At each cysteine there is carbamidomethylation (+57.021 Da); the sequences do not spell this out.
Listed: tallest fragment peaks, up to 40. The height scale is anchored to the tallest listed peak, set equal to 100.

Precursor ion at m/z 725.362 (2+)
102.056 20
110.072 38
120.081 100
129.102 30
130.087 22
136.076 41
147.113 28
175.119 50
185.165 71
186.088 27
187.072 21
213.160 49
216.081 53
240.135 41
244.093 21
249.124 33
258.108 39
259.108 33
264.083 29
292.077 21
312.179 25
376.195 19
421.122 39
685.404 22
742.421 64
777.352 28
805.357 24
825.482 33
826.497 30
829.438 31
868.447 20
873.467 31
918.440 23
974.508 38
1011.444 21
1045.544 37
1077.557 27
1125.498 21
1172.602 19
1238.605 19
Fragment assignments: 175.119: y_1, 376.195: y_3, 685.404: y_6, 742.421: y_7, 873.467: y_8, 974.508: y_9, 1045.544: y_10, 187.072: b_2, 258.108: b_3, 120.081: imm F
Putative peptide: ADAFATMGPLVSNR
ID confidence: 99%
Mods: none
Theoretical neutral mass: 1448.7082 Da
Share of listed intensity explained: 32%
Bond coverage: 9 of 13
Neutral mass: 1448.709 Da

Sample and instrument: Peptides were produced with trypsin as the protease. Peptides were fragmented with HCD.